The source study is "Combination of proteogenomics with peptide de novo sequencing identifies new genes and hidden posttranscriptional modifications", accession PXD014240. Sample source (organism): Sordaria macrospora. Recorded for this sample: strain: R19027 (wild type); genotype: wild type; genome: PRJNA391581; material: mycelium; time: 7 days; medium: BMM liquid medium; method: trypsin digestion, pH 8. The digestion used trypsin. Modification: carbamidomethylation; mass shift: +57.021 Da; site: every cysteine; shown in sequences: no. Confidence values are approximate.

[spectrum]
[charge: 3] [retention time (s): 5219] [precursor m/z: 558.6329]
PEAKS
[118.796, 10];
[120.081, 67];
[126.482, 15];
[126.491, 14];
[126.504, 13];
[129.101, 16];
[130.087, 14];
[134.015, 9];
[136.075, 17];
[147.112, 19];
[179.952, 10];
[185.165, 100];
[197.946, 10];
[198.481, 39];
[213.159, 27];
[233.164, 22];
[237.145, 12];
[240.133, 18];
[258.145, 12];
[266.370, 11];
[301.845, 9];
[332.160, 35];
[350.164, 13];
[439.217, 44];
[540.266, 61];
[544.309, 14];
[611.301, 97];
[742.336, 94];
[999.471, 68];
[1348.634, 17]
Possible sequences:
  LVTTFIGSLMATYEK [confident]
Mods: none; Formula: C77H124N16O23S; Calculated mass: 1672.8746 Da; Mass error: +1.4 ppm; Share of listed intensity explained: 75%; From protein: Fimbrin (SMACR_06170, A0A8S8ZRL9); Organism: Sordaria macrospora; Measured neutral mass: 1672.877 Da
Peak annotations: a2 at 185.165, y5 at 611.301, y6 at 742.336, y9 at 999.471, immonium F at 120.081, y4 at 540.266, y3 at 439.217, internal SLM at 332.160, b2 at 213.159, y1 at 147.112, immonium Y at 136.075, y1-18 at 129.101, b5-18 at 544.309, y1-17 at 130.087, y2-18 at 258.145